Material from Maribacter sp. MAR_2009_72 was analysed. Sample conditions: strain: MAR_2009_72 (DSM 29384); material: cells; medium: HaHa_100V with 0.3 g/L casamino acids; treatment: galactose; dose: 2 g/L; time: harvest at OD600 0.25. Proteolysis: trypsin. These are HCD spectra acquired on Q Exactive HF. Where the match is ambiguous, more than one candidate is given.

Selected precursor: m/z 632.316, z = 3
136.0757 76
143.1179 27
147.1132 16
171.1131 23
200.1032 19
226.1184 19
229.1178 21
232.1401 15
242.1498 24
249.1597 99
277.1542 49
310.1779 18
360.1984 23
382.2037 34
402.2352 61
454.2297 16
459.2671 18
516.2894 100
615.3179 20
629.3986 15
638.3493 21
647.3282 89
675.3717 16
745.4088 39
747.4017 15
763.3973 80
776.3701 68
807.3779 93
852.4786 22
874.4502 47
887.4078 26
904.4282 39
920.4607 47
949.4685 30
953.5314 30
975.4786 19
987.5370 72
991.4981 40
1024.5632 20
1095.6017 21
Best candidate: NFRYPEIAQEMGVQGR (confidence 99%)
Modified residues: none
Elemental formula: C82H127N25O25S
Share of listed intensity explained: 43%
Backbone bonds with an ion: 9 of 15
Order not shown by the fragments: N1-E6, G15-R16
Peak labels: 136.0757 is imm Y | 200.1032 is int AQ | 232.1401 is y2+ | 360.1984 is y3+ | 459.2671 is y4+ | 516.2894 is y5+ | 647.3282 is y6+ | 776.3701 is y7+ | 807.3779 is b6+ | 887.4078 is y8-NH3+ | 904.4282 is y8+ | 920.4607 is b7+ | 991.4981 is b8+